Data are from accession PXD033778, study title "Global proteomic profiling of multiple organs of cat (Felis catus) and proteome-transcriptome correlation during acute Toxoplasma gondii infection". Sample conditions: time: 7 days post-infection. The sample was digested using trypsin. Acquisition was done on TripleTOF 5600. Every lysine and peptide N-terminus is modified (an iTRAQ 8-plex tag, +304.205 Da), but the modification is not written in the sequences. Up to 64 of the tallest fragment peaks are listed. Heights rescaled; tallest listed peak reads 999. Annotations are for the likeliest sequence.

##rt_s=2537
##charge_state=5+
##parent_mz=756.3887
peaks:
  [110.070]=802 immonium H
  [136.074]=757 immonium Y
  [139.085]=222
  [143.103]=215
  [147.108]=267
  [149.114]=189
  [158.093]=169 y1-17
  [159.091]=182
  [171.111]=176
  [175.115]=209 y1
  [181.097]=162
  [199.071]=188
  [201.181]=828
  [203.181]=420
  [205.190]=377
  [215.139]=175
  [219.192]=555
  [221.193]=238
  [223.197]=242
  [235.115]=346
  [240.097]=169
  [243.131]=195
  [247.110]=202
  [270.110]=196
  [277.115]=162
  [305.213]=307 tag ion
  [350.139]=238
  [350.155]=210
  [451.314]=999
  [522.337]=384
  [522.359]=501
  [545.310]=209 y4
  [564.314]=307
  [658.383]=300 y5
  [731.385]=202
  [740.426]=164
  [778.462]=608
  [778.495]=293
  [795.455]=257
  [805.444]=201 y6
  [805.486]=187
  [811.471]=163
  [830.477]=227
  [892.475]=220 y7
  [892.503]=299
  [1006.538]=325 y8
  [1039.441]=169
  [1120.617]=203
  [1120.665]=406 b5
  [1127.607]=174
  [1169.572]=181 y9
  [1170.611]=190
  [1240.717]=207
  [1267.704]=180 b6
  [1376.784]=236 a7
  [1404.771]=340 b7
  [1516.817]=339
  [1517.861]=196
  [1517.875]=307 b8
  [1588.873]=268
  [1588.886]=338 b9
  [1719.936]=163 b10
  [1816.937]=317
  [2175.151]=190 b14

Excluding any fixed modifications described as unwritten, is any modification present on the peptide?
No.

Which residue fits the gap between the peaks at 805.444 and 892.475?
Observed 87.031, residue mass 87.032, matched to serine (S).

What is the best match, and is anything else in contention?
GNKPDFHLAMPTEQAESFYNSFLEQLR
Est. probability: 0.99

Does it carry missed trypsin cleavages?
No missed cleavages.

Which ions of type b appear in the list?
b5, b6, b7, b8, b9, b10 and b14.